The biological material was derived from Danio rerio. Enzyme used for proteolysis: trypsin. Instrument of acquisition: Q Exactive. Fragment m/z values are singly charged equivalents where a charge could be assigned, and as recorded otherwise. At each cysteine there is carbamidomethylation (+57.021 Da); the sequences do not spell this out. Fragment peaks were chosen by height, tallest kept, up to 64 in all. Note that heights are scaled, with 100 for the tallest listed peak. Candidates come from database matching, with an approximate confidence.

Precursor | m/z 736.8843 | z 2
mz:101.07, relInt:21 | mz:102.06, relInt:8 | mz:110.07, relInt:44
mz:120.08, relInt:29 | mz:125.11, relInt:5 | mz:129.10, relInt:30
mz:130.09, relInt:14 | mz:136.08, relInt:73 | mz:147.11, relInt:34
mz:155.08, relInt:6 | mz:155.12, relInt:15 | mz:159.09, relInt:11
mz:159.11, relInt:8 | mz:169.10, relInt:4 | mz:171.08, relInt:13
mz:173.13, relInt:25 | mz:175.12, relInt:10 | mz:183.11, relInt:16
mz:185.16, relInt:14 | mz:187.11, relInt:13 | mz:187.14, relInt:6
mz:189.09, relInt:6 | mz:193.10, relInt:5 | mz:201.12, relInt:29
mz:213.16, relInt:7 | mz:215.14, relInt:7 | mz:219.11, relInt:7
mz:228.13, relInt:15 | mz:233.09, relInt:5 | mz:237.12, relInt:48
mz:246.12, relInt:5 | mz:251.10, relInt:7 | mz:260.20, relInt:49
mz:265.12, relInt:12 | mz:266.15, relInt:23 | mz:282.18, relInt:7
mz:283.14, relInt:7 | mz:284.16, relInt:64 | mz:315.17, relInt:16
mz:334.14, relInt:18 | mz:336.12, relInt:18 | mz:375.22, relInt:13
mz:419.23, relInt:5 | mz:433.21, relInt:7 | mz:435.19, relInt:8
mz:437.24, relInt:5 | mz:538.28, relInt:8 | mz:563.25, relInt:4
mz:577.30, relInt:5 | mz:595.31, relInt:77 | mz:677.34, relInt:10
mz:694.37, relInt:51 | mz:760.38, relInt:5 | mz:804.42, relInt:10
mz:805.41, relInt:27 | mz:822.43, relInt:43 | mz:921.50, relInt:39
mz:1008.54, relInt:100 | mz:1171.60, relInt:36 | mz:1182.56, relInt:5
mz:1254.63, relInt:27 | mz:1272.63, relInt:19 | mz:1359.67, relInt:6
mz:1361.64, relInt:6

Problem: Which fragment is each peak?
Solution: 147.11 (y(1) +K), 260.20 (y(2) +L), 375.22 (y(3) +D), 538.28 (y(4) +Y), 595.31 (y(5) +G), 694.37 (y(6) +V), 822.43 (y(7) +Q), 921.50 (y(8) +V), 1008.54 (y(9) +S), 1171.60 (y(10) +Y), 1359.67 (y(12) +ST), 201.12 (b(2) +LS), 129.10 (y(1)-H2O), 130.09 (y(1)-NH3), 577.30 (y(5)-H2O), 804.42 (y(7)-H2O), 805.41 (y(7)-NH3), 1254.63 (y(11)-H2O), 183.11 (b(2)-H2O), 284.16 (b(3)-H2O), 173.13 (a(2)), 159.11 (internal-SV-CO), 169.10 (internal-SV-H2O), 171.08 (internal-ST-H2O), 187.11 (internal-SV), 189.09 (internal-ST), 228.13 (internal-VQ), 233.09 (internal-YS-H2O), 237.12 (internal-TY-CO), 251.10 (internal-YS), 265.12 (internal-TY), 315.17 (internal-SVQ), 336.12 (internal-GYD), 435.19 (internal-VGYD), 101.07 (Imm-Q), 136.08 (Imm-Y)

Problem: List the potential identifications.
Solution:
- LSTYSVQVGYDLK 0.99

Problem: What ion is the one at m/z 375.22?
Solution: m/z: 375.22 | Ion: y(3) | Description: the last 3 residues (DLK), charge 1+